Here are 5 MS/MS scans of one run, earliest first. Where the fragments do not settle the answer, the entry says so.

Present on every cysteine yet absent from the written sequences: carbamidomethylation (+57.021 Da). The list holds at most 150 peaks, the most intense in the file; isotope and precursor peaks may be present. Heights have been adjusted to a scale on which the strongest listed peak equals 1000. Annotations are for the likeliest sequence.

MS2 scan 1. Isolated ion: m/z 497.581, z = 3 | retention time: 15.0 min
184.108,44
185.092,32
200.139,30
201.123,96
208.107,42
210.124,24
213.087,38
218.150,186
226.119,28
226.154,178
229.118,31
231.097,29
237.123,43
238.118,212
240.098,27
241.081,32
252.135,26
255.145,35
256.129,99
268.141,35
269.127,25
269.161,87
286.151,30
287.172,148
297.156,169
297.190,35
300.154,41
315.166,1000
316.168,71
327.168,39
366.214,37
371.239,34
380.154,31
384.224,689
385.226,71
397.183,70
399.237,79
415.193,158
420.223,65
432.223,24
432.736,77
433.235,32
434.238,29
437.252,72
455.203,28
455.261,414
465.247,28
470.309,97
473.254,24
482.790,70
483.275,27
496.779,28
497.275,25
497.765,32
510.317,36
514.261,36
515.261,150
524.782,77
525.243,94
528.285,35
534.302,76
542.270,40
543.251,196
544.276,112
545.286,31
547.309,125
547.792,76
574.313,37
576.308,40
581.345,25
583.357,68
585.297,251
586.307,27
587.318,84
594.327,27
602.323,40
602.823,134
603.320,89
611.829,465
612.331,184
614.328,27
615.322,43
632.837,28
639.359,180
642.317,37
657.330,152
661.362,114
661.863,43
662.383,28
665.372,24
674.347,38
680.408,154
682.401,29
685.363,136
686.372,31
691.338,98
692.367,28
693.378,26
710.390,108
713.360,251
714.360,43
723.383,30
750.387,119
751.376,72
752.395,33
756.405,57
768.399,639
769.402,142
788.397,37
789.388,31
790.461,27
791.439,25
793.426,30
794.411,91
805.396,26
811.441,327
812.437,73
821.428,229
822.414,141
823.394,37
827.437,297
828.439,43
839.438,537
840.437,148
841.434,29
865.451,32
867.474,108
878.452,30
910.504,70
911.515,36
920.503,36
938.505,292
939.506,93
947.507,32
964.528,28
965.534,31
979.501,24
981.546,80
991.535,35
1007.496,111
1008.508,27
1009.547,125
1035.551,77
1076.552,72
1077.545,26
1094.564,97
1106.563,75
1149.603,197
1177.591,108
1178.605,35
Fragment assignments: 576.31: y5 | 691.34: y6 | 788.40: y7 | 473.25: b5 | 237.12: b5^2 | 544.28: b6 | 615.32: b7 | 543.25: b12-17^2
Best hit: RSASAAASPDSTNVR as its M+1 isotope (very weak)

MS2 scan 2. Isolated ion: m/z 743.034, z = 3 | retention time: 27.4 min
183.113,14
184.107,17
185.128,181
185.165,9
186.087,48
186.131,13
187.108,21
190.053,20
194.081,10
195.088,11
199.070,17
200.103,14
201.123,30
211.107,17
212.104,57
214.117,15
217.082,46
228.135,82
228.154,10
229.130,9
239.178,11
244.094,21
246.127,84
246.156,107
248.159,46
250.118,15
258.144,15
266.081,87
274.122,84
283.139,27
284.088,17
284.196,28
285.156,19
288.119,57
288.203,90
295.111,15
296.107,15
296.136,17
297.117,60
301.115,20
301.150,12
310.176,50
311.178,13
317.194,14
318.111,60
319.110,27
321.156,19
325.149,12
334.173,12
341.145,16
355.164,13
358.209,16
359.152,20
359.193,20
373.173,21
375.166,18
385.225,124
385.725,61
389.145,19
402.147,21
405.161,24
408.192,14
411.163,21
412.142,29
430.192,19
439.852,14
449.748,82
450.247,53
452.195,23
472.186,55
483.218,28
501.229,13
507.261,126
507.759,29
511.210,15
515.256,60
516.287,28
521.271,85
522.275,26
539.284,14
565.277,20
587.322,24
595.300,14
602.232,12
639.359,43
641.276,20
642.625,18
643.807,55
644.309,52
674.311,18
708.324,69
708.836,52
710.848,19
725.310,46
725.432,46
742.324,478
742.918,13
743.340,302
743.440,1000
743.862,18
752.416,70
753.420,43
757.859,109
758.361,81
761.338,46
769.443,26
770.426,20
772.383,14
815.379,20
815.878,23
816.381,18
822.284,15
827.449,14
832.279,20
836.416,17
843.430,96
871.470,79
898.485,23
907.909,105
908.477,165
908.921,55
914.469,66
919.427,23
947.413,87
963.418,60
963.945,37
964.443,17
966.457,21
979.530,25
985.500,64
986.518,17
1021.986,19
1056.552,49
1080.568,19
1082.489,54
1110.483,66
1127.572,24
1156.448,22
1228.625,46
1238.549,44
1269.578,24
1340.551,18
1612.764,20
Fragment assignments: 246.16: y2 | 317.19: y3 | 516.29: y6 | 769.44: y8 | 385.23: y8^2 | 898.49: y9 | 449.75: y9^2 | 507.26: y10^2 | 643.81: y13^2 | 708.32: y14^2 | 757.86: y15^2 | 815.38: y16^2 | 907.91: y18^2 | 185.13: b2 | 284.20: b3 | 229.13: y2-17 | 752.42: y8-17 | 1269.58: y13-17 | 200.10: int GAA | 214.12: int AAA | 285.16: int VQG | 288.12: int ESA | 301.12: int GQD | 186.13: b2 iso1 | 385.73: y8^2 iso1 | 450.25: y9^2 iso1 | 507.76: y10^2 iso1 | 644.31: y13^2 iso1 | 753.42: y8-17 iso1 | 758.36: y15^2 iso1 | 815.88: y16^2 iso1 | 816.38: y16^2 iso2
Best hit: ALVQGQDVESADDEPRGAAAAR as its M+1 isotope (very strong)

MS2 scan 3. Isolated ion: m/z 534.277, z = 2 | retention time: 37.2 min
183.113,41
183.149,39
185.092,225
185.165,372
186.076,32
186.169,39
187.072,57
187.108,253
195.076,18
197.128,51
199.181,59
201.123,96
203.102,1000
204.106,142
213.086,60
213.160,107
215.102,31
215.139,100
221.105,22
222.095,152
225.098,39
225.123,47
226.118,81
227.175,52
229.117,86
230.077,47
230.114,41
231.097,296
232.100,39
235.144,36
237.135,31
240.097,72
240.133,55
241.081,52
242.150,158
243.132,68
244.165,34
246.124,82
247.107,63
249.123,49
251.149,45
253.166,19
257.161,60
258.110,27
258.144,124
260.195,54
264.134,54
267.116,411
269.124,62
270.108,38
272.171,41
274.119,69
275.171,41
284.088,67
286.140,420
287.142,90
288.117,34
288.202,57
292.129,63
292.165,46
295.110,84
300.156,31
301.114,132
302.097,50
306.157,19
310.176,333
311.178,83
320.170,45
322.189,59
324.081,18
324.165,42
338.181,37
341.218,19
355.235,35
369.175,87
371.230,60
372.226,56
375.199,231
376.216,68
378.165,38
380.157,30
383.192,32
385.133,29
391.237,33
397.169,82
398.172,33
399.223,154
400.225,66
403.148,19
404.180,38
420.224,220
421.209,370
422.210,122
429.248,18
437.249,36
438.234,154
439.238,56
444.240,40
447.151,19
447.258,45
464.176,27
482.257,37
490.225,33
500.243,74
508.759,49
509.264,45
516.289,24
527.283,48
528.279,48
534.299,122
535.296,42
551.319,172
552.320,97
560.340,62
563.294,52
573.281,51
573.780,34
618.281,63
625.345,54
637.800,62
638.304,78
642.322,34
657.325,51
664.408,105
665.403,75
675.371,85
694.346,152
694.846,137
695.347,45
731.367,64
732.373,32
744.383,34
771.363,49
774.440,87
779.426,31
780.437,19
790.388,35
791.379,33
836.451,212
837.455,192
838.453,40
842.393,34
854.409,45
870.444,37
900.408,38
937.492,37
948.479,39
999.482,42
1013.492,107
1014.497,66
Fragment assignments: 310.18: y2 | 438.23: y3 | 551.32: y4 | 664.41: y5 | 779.43: y6 | 836.45: y7 | 231.10: b2 | 288.12: b3 | 403.15: b4 | 292.17: y2-18 | 420.22: y3-18 | 421.21: y3-17 | 213.09: b2-18 | 270.11: b3-18 | 385.13: b4-18 | 203.10: a2 | 284.09: int EGD-18 | 286.14: int GDL | 302.10: int EGD | 355.24: int LLQ | 399.22: int GDLL | 204.11: a2 iso1 | 232.10: b2 iso1 | 287.14: int GDL iso1 | 311.18: y2 iso1 | 400.23: int GDLL iso1 | 422.21: y3-17 iso1 | 439.24: y3 iso1 | 552.32: y4 iso1 | 837.46: y7 iso1 | 838.45: y7 iso2
Best hit: TEGDLLQYK as its M+1 isotope (very strong)

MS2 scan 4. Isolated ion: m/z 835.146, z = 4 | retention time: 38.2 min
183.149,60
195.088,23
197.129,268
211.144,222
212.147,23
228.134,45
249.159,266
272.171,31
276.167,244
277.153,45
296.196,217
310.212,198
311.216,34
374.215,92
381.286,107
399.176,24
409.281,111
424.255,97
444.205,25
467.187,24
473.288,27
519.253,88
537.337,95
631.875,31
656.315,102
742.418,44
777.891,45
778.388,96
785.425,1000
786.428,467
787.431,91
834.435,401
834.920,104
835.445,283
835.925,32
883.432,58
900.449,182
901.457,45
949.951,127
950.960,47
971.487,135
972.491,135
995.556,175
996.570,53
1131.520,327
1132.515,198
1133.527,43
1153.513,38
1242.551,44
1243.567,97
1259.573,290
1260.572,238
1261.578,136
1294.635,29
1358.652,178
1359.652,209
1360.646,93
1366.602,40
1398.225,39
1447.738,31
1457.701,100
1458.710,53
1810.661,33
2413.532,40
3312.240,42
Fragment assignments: 276.17: y2 | 519.25: y5 | 656.32: y6 | 1153.51: y10 | 1366.60: y12 | 949.95: y17^2 | 1243.57: y22^2 | 277.15: b2 | 249.16: a2
Best hit: YLADTSVTYMGHVPVAQHNVSCIHHGADTR as its M+1 isotope (strong)

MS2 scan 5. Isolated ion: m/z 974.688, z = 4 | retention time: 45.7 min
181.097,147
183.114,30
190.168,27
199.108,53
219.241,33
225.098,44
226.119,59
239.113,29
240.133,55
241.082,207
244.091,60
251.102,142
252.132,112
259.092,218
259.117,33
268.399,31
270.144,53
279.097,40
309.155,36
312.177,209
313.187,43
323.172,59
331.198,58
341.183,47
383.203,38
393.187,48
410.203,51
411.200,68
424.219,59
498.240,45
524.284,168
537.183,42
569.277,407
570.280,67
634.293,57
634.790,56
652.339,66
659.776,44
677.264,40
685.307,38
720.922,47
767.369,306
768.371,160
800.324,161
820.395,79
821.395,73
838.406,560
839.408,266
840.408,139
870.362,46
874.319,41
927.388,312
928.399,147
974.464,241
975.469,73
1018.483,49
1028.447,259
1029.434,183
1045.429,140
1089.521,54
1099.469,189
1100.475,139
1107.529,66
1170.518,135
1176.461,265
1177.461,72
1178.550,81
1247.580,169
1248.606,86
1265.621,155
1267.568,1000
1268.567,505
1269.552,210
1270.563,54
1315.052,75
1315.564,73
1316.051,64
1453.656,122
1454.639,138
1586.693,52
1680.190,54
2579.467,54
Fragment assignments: 312.18: y2 | 498.24: y4 | 569.28: y5 | 870.36: y8 | 927.39: y9 | 1028.45: y10 | 1099.47: y11 | 1170.52: y12 | 1267.57: y13 | 634.29: y13^2 | 1453.66: y14 | 1315.05: y25^2 | 225.10: b2 | 411.20: b4 | 524.28: b5 | 652.34: b6 | 767.37: b7 | 838.41: b8 | 1107.53: b11 | 1265.62: b13 | 393.19: b4-18 | 820.40: b8-18 | 1018.48: b10-18 | 1089.52: b11-18 | 1247.58: b13-18 | 1248.61: b13-17 | 383.20: a4 | 181.10: int PT-18 | 199.11: int PT | 226.12: int PQ | 240.13: int PAA | 244.09: int QD | 252.13: int APT-18 | 270.14: int APT | 323.17: int PPQ | 341.18: int APTA | 410.20: int SPPQ | 424.22: int PPQT | 570.28: y5 iso1 | 634.79: y13^2 iso1 | 768.37: b7 iso1 | 821.40: b8-18 iso1 | 839.41: b8 iso1 | 840.41: b8 iso2 | 928.40: y9 iso1 | 1100.48: y11 iso1 | 1268.57: y13 iso1 | 1315.56: y25^2 iso1
Best hit: HSSVLQDAPTAASPPQTTCDSSAMWPAATGGEDAGEHR as its M+2 isotope (strong)

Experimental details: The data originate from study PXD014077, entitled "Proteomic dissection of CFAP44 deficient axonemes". The sample was taken from Leishmania mexicana MHOM/GT/2001/U1103. Promastigotes extracted with 1% octylglucoside, then 1M NaCl; flagellar skeletons purified by sucrose gradient centrifugation; FASP tryptic digestion; LC-MS/MS on Q Exactive; label-free quantitation (SINQ). Recorded for this sample: strain: MHOM/GT/2001/U1103 Cas9 T7; material: flagellar skeletons (axonemes) of promastigotes; genotype: parental (Cas9 T7); extract: detergent- and salt-insoluble flagellar skeleton fraction. Digestion: trypsin. Acquired on Q Exactive with HCD.